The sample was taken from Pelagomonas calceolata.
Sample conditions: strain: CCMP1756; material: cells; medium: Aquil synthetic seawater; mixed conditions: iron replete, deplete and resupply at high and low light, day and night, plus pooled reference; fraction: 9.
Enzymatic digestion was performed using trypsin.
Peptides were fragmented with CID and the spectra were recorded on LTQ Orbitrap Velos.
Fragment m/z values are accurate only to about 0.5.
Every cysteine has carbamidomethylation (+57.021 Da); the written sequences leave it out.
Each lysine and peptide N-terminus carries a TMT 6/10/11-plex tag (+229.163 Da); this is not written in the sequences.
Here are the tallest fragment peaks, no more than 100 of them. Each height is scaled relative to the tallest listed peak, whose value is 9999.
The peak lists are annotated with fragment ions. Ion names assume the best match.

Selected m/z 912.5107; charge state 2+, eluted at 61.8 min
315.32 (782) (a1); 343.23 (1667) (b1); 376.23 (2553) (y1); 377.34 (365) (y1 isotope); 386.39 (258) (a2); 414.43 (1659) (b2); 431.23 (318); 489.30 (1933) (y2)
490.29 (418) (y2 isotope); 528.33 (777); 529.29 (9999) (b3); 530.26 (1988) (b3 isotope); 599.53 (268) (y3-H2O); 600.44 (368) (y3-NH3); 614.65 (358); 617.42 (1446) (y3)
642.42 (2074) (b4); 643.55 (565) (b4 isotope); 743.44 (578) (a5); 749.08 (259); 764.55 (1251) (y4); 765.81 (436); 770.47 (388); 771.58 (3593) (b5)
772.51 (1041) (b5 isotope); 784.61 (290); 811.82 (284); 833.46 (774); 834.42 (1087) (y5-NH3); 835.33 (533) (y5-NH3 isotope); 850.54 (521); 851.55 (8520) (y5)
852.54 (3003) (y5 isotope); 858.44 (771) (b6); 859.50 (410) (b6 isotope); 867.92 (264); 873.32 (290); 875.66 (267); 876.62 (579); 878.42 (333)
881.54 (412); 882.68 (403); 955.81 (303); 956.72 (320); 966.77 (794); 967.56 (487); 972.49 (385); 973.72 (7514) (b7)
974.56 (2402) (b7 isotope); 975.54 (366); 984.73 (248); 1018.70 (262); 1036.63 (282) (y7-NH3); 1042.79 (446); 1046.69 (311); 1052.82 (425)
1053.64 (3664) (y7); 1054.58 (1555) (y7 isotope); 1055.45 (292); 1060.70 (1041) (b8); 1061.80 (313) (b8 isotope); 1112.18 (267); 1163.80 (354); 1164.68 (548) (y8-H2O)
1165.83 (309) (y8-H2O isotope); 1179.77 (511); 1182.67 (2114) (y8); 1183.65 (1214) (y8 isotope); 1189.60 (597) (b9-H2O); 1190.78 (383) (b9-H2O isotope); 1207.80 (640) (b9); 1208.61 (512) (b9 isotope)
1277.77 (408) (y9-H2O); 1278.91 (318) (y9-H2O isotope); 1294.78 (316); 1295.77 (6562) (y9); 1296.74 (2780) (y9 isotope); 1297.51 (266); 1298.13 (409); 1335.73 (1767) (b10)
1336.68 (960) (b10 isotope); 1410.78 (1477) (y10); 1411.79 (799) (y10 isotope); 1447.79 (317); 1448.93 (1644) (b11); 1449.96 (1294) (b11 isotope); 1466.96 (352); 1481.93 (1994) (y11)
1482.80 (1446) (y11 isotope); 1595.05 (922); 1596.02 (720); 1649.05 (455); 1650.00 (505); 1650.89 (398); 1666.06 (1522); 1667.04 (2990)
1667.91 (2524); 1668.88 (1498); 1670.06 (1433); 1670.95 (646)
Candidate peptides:
1. LADLESDSFQLK | 99%
PTMs: only the fixed ones
Monoisotopic mass: 1823.0082 Da
Intensity explained: 77%
Backbone bonds with an ion: 11 of 11
Protein match: Uncharacterized protein (PECAL_5P27460, A0A8J2T1D1)
Location: 11-22
Stretches of unproven order: none